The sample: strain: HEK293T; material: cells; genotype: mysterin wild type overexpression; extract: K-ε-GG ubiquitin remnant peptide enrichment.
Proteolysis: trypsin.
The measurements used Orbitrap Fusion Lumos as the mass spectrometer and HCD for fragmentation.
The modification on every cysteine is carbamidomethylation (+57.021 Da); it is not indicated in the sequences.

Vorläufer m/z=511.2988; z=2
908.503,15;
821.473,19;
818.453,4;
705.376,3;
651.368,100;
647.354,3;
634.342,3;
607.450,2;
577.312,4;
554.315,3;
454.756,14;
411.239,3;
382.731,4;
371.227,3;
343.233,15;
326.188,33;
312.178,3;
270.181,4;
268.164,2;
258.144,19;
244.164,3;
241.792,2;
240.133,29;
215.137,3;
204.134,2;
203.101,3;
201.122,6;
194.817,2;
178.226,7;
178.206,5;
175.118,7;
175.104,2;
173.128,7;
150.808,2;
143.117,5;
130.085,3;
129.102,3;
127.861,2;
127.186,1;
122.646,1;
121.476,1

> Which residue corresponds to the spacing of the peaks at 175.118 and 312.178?
The gap amounts to 137.060; the matching residue is histidine (H) at residue mass 137.059.

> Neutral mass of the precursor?
1020.583 Da; that is (m/z − 1.00728) times 2.

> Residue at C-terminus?
Arginine [R].

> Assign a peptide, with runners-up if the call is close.
1. LSGLPK[GG]HR	99%

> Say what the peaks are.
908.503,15 y_7;
821.473,19 y_6;
818.453,4 n/a;
705.376,3 n/a;
651.368,100 y_4;
647.354,3 n/a;
634.342,3 y_4-NH3;
607.450,2 n/a;
577.312,4 n/a;
554.315,3 y_3;
454.756,14 y_7++;
411.239,3 y_6++;
382.731,4 y_5++;
371.227,3 b_4;
343.233,15 a_4;
326.188,33 y_4++;
312.178,3 y_2;
270.181,4 n/a;
268.164,2 int GLP;
258.144,19 b_3;
244.164,3 n/a;
241.792,2 n/a;
240.133,29 b_3-H2O;
215.137,3 n/a;
204.134,2 n/a;
203.101,3 n/a;
201.122,6 b_2;
194.817,2 n/a;
178.226,7 n/a;
178.206,5 n/a;
175.118,7 y_1;
175.104,2 n/a;
173.128,7 a_2;
150.808,2 n/a;
143.117,5 n/a;
130.085,3 n/a;
129.102,3 n/a;
127.861,2 n/a;
127.186,1 n/a;
122.646,1 n/a;
121.476,1 n/a

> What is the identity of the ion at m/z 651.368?
m/z 651.368 is identified as y_4, representing the last 4 residues (PKHR), charge 1+.

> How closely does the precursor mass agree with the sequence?
m/z calculated: 511.2987. Resulting error: +0.2 ppm.

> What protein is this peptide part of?
L-lactate dehydrogenase B chain (LDHB, P07195), residues 151 to 158.